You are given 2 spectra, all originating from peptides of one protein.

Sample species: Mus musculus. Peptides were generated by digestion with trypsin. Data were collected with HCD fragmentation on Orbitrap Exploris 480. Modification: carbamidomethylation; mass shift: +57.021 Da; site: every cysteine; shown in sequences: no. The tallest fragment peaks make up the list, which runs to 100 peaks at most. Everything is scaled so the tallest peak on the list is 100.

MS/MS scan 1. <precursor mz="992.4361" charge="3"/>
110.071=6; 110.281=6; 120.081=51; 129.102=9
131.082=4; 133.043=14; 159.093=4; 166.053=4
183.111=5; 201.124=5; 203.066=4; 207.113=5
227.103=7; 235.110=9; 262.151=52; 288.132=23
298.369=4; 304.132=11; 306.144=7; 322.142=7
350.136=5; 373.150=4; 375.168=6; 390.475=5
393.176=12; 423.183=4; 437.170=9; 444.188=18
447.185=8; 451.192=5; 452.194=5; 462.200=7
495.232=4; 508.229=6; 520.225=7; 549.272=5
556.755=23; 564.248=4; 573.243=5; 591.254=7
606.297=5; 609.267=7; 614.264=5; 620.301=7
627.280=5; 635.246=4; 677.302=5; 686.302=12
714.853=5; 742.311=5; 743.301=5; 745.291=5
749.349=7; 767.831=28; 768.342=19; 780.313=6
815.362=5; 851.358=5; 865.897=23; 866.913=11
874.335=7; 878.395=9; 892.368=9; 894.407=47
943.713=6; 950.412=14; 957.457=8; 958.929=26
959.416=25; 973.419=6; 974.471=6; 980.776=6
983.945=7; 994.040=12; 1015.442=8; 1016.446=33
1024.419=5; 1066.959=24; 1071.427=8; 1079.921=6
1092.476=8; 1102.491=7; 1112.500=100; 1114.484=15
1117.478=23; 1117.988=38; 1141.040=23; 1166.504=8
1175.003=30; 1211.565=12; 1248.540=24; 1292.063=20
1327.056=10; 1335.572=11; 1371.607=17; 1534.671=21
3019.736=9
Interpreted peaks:
1112.500: y10
262.151: y2
120.081: imm. F
894.407: y16^2
1117.988: y20^2 iso1
1016.446: y18^2
1175.003: y21^2
767.831: y13^2
958.929: y17^2
1248.540: y22^2
1066.959: y19^2
865.897: y15^2
556.755: y10^2
288.132: b3-H2O
1117.478: y20^2
1534.671: y13
1292.063: y23^2
1371.607: y12
950.412: y17-NH3^2
133.043: imm. C(cam)
1211.565: y11
393.176: b4
686.302: y12^2
304.132: internal SFS-H2O
1335.572: y24^2
1327.056: y24-NH3^2
437.170: internal SSFD
235.110: internal SF
878.395: y8
1166.504: y21-NH3^2
1015.442: y9
620.301: y6
749.349: y7
306.144: b3
322.142: internal SFS
609.267: b6-H2O
462.200: b5-H2O
520.225: internal PVYC
375.168: y7^2
110.071: imm. H
508.229: y9^2
207.113: internal SF-CO
627.280: b6
549.272: y5
606.297: y11^2
677.302: y12-H2O^2
350.136: internal SFD
742.311: b7
131.082: a2
203.066: internal DS
Sequences that fit:
1. ASFSSFDTTDEGPVYCVPHEEATADSR (prob. 0.90)

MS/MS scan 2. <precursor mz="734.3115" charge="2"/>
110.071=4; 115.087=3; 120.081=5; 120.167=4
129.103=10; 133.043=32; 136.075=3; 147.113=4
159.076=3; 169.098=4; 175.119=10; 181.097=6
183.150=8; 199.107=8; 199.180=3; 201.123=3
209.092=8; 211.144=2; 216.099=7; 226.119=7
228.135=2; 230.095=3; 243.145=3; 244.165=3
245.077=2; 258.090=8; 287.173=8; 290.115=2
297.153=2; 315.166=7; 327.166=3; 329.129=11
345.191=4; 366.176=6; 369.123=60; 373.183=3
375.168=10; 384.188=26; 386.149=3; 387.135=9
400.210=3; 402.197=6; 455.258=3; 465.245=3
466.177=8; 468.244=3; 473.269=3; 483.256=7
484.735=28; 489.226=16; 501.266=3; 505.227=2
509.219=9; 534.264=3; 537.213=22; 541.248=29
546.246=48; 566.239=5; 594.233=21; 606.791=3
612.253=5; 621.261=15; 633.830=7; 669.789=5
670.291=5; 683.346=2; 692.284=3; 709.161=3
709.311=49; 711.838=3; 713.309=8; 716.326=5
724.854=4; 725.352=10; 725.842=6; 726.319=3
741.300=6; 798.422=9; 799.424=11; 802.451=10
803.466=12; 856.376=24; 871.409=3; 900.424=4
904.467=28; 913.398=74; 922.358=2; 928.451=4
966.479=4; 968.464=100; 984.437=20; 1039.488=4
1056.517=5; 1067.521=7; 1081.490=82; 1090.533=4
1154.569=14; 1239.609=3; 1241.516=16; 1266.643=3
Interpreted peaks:
1081.490: y10
913.398: y8
369.123: b3-H2O
709.311: y6
546.246: y5
133.043: imm. C(cam)
541.248: y10^2
856.376: y7
537.213: b5-H2O
594.233: b6-H2O
984.437: y9
1241.516: y11
489.226: y4
621.261: y11^2
329.129: internal CPA
175.119: y1
375.168: internal YGPG
387.135: b3
209.092: b2-H2O
466.177: b4-H2O
258.090: internal PC
199.107: a2
226.119: internal PAG
741.300: b7-H2O
670.291: y12^2 iso1
120.081: imm. F
612.253: b6
669.789: y12^2
169.098: internal PA
386.149: internal CPAG
136.075: imm. Y
692.284: y6-NH3
230.095: internal PC-CO
Sequences that fit:
1. EPCPAGFYGPGCR (prob. 0.99)

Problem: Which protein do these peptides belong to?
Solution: Scavenger receptor class F member 2 (Scarf2, P59222).

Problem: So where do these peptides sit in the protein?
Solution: EPCPAGFYGPGCR (263-275), ASFSSFDTTDEGPVYCVPHEEATADSR (537-563).

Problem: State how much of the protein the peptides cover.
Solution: They cover 40 of 833 residues (5%).